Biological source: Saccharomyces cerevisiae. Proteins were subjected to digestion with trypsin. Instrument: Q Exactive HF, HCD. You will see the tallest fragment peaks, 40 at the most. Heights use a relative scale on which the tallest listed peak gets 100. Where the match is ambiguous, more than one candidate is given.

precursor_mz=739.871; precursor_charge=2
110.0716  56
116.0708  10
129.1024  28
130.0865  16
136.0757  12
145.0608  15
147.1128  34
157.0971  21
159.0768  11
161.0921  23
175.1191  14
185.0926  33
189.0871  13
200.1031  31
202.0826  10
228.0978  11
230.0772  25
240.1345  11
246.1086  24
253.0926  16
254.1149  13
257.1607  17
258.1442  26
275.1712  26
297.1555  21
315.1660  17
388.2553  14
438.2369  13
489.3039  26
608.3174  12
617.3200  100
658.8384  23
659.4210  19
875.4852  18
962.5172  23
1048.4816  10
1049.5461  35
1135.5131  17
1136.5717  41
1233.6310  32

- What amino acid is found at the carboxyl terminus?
  Lysine, i.e. K.

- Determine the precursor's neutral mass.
  Applying (m/z − 1.00728) × 2 yields 1477.727 Da.

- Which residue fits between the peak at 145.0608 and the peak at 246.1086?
  The separation is 101.0478, consistent with threonine (T) at residue mass 101.0477.

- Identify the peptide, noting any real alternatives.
  SGTPSSSSEGLTIQK 0.99

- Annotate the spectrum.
  y1 at 147.1128; y2 at 275.1712; y3 at 388.2553; y4 at 489.3039; y8 at 875.4852; y9 at 962.5172; y10 at 1049.5461; y11 at 1136.5717; y12 at 1233.6310; y12^2 at 617.3200; b2 at 145.0608; b3 at 246.1086; y1-H2O at 129.1024; y1-NH3 at 130.0865; y2-H2O at 257.1607; y2-NH3 at 258.1442; y12-H2O^2 at 608.3174; y13-H2O^2 at 658.8384; b3-H2O at 228.0978; PS-CO internal at 157.0971; GT internal at 159.0768; PS internal at 185.0926

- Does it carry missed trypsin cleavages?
  Zero missed sites.

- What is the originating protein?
  Probable oxidoreductase AIM17 (AIM17, P23180), residues 192 to 206.

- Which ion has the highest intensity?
  For m/z 617.3200, the assignment is y12^2: the last 12 residues (PSSSSEGLTIQK), charge 2+.

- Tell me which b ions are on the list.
  b2 and b3.